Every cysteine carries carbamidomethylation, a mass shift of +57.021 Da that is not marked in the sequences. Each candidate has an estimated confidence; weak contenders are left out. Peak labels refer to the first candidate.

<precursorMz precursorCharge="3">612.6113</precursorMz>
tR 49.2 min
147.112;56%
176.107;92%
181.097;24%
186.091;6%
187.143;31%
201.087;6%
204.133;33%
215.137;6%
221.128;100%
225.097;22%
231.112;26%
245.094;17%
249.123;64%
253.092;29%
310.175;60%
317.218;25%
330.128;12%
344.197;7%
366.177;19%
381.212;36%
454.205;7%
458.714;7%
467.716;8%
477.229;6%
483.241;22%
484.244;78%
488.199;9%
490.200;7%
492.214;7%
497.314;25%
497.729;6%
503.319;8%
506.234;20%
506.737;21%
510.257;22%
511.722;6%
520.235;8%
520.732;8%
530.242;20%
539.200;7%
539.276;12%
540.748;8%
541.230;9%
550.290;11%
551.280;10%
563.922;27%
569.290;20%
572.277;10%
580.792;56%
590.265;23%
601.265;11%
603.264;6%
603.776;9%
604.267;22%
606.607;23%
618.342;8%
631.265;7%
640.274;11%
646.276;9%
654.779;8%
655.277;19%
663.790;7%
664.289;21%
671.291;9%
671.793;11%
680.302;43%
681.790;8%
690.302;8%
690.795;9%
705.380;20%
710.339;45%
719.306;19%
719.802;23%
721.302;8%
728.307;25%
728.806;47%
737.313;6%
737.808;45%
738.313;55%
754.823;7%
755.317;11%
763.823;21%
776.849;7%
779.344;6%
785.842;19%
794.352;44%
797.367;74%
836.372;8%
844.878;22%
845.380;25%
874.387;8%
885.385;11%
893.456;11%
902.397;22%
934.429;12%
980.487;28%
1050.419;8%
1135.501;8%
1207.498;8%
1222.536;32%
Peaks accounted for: 147.112 is y1, 187.143 is int(TI-CO), 201.087 is int(AE), 215.137 is int(TI), 221.128 is a2, 225.097 is int(HS), 231.112 is b2-H2O, 249.123 is b2, 253.092 is int(DH), 310.175 is y2, 330.128 is int(AEE), 344.197 is b3-H2O, 366.177 is int(IDH), 381.212 is y3, 458.714 is y8-H2O++, 467.716 is y8++, 477.229 is b4, 492.214 is y13+++, 510.257 is y4, 511.722 is b9-NH3++, 520.235 is b9++, 520.732 is b9++ isotope, 590.265 is b11-H2O++, 603.264 is y11-NH3++, 606.607 is precursor-H2O+++, 654.779 is b12-H2O++, 655.277 is b12-NH3++, 663.790 is b12++, 671.291 is y12-H2O++, 671.793 is y12-NH3++, 680.302 is y12++, 710.339 is y6, 719.306 is b13-H2O++, 719.802 is b13-NH3++, 728.307 is b13++, 728.806 is y13-H2O++, 737.808 is y13++, 738.313 is y13++ isotope, 754.823 is b14-H2O++, 755.317 is b14-NH3++, 763.823 is b14++, 779.344 is y7-H2O, 785.842 is y14-NH3++, 794.352 is y14++, 797.367 is y7, 836.372 is y15-NH3++, 844.878 is y15++, 845.380 is y15++ isotope, 885.385 is b8-NH3, 902.397 is b8, 934.429 is y8, 1135.501 is y10, 1222.536 is y11
Putative peptide: FTIDHSSNHSAEEAYK (very high)
Mods: none | Formula: C79H114N22O29 | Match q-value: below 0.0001 | Protein: Polyhydroxyalkanoic acid system protein (Bd3312, Q6MI58) | Position in protein: 4-19 | Protein's organism: Bdellovibrio bacteriovorus | Order taken from the database: S7-N8, A11-E12

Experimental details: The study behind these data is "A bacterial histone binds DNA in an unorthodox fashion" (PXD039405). Recorded for this sample: organism: Bdellovibrio bacteriovorus; material: cells; extract: whole cell extract; method: Q Exactive, HCD, 120 min gradient. The proteins were cleaved with trypsin. Spectra were acquired by HCD fragmentation.